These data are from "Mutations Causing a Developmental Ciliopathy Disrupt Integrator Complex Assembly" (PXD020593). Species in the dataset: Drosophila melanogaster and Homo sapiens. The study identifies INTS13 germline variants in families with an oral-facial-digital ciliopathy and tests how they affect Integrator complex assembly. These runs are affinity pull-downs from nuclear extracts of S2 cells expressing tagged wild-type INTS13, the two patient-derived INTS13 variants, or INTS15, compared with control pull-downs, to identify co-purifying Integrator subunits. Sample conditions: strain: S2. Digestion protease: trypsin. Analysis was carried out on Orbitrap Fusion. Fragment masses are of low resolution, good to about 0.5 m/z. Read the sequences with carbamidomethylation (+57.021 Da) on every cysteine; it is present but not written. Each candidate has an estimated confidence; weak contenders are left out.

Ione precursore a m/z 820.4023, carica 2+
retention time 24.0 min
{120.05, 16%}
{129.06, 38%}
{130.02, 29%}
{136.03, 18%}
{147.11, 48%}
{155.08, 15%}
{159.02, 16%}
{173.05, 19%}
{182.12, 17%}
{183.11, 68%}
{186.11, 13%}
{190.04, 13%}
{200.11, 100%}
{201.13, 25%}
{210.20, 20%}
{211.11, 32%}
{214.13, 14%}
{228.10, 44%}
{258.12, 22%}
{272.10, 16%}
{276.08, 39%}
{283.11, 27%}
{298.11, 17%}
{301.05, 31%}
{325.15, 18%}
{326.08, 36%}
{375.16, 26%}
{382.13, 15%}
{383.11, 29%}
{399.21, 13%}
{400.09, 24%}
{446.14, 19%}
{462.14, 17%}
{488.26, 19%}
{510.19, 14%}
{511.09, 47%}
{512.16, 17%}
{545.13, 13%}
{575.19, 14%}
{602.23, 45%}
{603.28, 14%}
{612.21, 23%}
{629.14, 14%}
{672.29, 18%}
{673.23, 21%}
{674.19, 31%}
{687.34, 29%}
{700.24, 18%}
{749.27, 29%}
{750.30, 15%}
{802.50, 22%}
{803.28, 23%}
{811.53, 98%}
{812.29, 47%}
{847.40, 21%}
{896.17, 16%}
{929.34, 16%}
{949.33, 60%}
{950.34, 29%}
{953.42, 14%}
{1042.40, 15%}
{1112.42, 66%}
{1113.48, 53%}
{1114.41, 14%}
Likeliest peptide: QVDGQYEAFNLVEK, 0.99
Monoisotopic mass: 1638.7890 Da
Mass error: +0.7 ppm
Backbone bonds with an ion: 10 of 13
From protein: General transcription factor IIH subunit 3 (Tfb4, Q8SZ89)
Matched peaks: 200.11 a2; 811.53 prec-18(2+); 1112.42 y9; 949.33 y8; 1113.48 y9 iso1; 147.11 y1; 511.09 b5-17; 602.23 y5; 228.10 b2; 276.08 y2; 129.06 y1-18; 326.08 b3-17; 211.11 b2-17; 674.19 b6-17; 383.11 b4-17; 749.27 y6; 950.34 y8 iso1; 375.16 y3; 400.09 b4; 803.28 b7-17 or y7-17; 258.12 y2-18; 673.23 b6-18; 488.26 y4; 325.15 b3-18; 136.03 imm. Y; 512.16 b5-17 iso1; 120.05 imm. F; 382.13 b4-18; 750.30 y6 iso1; 603.28 y5 iso1; 510.19 b5-18